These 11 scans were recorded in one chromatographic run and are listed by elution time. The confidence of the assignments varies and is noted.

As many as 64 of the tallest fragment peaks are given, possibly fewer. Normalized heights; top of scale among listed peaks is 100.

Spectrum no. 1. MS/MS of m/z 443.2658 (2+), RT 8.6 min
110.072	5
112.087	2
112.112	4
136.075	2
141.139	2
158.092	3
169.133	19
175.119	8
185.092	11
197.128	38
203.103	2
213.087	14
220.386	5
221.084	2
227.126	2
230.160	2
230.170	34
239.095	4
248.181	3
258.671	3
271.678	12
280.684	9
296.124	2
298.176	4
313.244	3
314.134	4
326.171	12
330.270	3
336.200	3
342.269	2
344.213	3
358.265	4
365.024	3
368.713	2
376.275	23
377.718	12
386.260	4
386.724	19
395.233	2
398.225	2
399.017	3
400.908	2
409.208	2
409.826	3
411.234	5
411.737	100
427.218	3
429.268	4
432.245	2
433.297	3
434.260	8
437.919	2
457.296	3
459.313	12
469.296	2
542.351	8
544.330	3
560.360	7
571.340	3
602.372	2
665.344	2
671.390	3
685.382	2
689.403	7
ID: no reliable match
Precursor neutral mass: 884.517 Da

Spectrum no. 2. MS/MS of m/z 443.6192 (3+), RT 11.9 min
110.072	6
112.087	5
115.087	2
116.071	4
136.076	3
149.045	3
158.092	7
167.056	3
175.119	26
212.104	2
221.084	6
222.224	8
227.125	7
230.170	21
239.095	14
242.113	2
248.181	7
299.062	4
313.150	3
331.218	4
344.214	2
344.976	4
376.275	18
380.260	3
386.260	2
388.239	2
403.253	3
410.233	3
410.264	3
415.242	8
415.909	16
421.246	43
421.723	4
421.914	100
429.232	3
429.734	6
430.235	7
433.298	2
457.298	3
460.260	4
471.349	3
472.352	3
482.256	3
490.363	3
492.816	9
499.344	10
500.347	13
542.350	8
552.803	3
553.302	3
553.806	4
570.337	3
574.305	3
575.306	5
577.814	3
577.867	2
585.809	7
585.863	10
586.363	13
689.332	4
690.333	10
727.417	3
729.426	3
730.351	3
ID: (+229.16)-TAK(+229.16)PGAVAR, 75%
Precursor neutral mass: 1327.836 Da
Peak labels: 112.087 = immonium R-NH3, 158.092 = y1-NH3, 175.119 = y1, 230.170 = tag ion, 331.218 = b1, 380.260 = b3(2+), 457.298 = b5(2+), 492.816 = b6(2+), 542.350 = b7(2+), 570.337 = y6, 577.867 = b8(2+)

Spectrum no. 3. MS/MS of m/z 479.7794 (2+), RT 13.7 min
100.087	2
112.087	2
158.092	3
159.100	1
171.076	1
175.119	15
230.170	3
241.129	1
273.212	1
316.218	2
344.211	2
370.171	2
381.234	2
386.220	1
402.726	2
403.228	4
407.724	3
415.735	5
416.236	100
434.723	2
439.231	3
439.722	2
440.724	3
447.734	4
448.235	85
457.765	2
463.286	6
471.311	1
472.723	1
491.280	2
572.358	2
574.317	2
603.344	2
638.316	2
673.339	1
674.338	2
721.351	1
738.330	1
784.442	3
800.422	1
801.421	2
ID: (+229.16)-AGITPDR, 50%
Precursor neutral mass: 957.544 Da
Peak labels: 112.087 = immonium R-NH3, 158.092 = y1-NH3, 175.119 = y1, 230.170 = tag ion, 273.212 = a1, 370.171 = y3-NH3, 471.311 = b3, 572.358 = b4, 784.442 = b6

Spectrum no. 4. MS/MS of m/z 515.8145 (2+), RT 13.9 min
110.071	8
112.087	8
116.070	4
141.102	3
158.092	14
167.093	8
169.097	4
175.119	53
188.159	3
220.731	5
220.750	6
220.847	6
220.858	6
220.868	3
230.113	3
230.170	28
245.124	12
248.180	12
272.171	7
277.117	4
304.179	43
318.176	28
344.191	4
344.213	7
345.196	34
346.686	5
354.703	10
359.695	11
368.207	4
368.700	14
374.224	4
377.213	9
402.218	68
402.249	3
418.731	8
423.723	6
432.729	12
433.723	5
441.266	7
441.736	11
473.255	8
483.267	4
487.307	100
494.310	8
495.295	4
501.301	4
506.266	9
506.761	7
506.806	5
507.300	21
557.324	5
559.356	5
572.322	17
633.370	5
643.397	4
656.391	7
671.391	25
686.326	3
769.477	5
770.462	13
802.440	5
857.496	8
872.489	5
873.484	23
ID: (+229.16)-AQAGVISR, 65%
Precursor neutral mass: 1029.614 Da
Peak labels: 112.087 = immonium R-NH3, 158.092 = y1-NH3, 175.119 = y1, 230.170 = tag ion, 245.124 = y2-NH3, 506.806 = precursor-H2O(2+), 507.300 = precursor-NH3(2+), 557.324 = b4, 656.391 = b5, 769.477 = b6
Looks chimeric with: (+229.16)-GGEVVVSR, 2+, precursor 516.31. Ions: 344.213 = b2, 473.255 = b3, 559.356 = y5, 572.322 = b4, 671.391 = b5, 770.462 = b6, 857.496 = b7

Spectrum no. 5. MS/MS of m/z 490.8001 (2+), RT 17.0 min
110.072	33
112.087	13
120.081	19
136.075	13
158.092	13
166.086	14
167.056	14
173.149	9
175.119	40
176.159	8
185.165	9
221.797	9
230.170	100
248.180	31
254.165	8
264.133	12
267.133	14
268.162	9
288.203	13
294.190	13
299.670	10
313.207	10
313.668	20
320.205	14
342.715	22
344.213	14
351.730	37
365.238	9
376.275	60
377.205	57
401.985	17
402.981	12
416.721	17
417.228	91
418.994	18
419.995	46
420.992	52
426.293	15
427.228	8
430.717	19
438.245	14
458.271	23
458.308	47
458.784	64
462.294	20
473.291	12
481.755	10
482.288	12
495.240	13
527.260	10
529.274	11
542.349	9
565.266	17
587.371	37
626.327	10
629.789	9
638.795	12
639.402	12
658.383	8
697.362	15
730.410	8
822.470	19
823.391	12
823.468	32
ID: no confident match
Precursor neutral mass: 979.586 Da

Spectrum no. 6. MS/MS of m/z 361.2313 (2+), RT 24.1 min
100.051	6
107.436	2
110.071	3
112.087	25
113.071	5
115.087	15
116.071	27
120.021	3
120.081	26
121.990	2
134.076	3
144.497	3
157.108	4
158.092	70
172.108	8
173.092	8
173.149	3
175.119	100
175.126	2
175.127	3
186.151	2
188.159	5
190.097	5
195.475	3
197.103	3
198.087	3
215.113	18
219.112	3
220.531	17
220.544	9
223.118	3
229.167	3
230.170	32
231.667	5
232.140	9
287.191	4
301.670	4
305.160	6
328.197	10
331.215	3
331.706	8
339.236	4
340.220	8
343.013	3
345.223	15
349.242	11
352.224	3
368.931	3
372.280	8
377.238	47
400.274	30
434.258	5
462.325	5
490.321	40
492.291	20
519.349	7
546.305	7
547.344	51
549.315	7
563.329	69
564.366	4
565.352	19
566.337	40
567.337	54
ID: no peptide assigned
Precursor neutral mass: 720.448 Da

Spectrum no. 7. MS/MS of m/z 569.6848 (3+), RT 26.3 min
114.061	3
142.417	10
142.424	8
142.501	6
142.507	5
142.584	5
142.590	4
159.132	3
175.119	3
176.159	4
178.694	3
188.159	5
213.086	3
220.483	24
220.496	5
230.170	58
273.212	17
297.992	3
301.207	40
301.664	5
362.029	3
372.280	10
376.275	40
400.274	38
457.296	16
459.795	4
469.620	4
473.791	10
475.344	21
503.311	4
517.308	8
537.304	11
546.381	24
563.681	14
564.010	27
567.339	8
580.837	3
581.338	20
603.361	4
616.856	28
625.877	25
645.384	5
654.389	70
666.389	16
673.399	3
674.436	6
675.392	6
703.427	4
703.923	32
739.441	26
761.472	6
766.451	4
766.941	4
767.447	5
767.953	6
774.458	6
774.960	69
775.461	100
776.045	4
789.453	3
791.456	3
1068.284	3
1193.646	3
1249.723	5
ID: unassigned
Precursor neutral mass: 1706.033 Da

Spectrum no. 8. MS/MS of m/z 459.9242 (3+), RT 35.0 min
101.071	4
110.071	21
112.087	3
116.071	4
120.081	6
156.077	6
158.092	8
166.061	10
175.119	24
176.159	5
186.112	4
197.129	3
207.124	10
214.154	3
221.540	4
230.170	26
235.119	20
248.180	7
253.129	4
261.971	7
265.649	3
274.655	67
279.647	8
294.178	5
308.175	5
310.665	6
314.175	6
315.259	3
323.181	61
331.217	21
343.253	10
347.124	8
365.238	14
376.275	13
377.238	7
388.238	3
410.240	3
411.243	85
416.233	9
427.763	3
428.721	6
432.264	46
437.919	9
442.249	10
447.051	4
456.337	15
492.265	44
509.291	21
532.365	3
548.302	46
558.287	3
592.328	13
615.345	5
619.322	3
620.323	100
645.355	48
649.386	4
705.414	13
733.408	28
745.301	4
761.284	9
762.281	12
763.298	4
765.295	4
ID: no peptide assigned
Precursor neutral mass: 1376.751 Da

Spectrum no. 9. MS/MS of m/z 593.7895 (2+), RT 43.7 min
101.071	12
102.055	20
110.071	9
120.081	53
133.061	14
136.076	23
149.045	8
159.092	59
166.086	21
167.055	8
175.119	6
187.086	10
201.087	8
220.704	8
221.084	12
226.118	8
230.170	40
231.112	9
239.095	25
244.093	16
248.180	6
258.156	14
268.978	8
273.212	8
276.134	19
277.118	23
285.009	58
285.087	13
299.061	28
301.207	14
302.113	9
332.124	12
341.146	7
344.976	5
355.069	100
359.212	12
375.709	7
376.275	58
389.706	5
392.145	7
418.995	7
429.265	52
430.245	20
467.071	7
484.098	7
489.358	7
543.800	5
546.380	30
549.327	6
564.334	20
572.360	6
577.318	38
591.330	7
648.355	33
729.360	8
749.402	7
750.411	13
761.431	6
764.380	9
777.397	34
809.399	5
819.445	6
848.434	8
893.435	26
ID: unassigned
Precursor neutral mass: 1185.564 Da

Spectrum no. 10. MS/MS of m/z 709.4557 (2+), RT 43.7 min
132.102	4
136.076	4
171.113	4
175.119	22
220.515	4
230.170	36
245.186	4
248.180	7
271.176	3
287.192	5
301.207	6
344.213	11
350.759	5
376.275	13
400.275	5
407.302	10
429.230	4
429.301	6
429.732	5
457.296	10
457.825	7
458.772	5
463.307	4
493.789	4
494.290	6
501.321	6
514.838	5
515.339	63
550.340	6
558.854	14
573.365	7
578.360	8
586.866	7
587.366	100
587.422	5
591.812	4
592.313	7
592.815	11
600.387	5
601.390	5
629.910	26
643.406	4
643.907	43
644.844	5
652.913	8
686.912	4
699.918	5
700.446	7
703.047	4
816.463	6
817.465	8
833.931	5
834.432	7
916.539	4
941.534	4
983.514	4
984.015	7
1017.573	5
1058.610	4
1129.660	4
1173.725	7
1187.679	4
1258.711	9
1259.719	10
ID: (+229.16)-K(+229.16)ILTDSGII, 75%
Precursor neutral mass: 1416.897 Da
Peak labels: 132.102 = y1, 171.113 = int GI, 230.170 = tag ion, 245.186 = y2, 457.825 = b4(2+), 515.339 = b5(2+), 550.340 = b6-NH3(2+), 558.854 = b6(2+), 578.360 = b7-H2O(2+), 587.366 = b7(2+), 587.422 = b1, 643.907 = b8(2+), 700.446 = precursor-H2O(2+), 1173.725 = b7
Looks chimeric with: (+229.16)-GLTVSEVAAAIR, 2+, precursor 708.43. Ions: 175.119 = y1, 400.275 = b2, 501.321 = b3, 600.387 = b4, 816.463 = b6, 1129.660 = y11

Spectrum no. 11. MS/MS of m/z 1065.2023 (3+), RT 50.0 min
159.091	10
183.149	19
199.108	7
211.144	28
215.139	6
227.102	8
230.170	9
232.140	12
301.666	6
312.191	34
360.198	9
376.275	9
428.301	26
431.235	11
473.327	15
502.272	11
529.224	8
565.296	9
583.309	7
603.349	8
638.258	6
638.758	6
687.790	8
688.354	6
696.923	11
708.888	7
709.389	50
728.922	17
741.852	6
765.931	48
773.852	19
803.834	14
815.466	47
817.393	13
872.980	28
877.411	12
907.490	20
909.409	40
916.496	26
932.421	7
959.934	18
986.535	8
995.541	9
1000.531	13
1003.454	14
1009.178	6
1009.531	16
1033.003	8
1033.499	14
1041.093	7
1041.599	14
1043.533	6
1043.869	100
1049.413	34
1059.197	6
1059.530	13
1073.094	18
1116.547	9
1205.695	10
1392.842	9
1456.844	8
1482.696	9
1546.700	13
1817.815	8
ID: no confident match
Precursor neutral mass: 3192.585 Da

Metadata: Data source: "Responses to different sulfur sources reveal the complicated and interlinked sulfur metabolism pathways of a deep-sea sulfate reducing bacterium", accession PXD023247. The sample is from Oceanidesulfovibrio marinus. Recorded for this sample: run type: fraction series; strain: CS1; material: cells. Digested with trypsin. Spectra from Q Exactive Plus, fragmentation method HCD.